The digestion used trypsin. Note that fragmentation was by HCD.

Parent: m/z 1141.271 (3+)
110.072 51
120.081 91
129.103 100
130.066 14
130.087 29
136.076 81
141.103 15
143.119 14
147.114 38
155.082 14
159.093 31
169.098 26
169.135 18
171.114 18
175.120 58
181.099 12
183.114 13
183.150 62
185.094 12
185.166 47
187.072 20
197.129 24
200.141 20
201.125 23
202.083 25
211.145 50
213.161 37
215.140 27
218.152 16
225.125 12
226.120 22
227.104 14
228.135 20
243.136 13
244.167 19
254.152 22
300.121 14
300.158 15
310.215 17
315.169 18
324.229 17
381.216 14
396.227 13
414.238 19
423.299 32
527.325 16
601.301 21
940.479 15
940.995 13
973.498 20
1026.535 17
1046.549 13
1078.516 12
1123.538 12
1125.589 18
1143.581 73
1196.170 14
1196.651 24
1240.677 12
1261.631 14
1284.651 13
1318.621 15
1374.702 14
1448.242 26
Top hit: VISNIFNNEGLEVLGWRPVPVDSSVVGYYAK - 0.90
Modifications: none; Monoisotopic mass: 3420.7718 Da; Share of listed intensity explained: 45%; Bonds covered: 12 of 30; Measured neutral mass: 3420.791 Da; Residues whose order the peaks leave open: V1-I2, S3-N4, N7-E12, V13-L14, G15-V19, P20-D22, S23-V26, G27-Y28
Explained peaks: y1-H2O+ at 129.103 | imm. F at 120.081 | imm. Y at 136.076 | a2+ at 185.166 | y1+ at 147.114 | b2+ at 213.161 | imm. W at 159.093 | y1-NH3+ at 130.087 | y26++ at 1448.242 | y2-NH3+ at 201.125 | y5+ at 601.301 | y2-H2O+ at 200.141 | y9+ at 973.498 | b4+ at 414.238 | ISN internal at 315.169 | y2+ at 218.152 | b5+ at 527.325 | y17++ at 940.479 | EGL internal at 300.158 | y25++ at 1374.702 | y3+ at 381.216 | y19++ at 1046.549 | b4-H2O+ at 396.227 | y12+ at 1284.651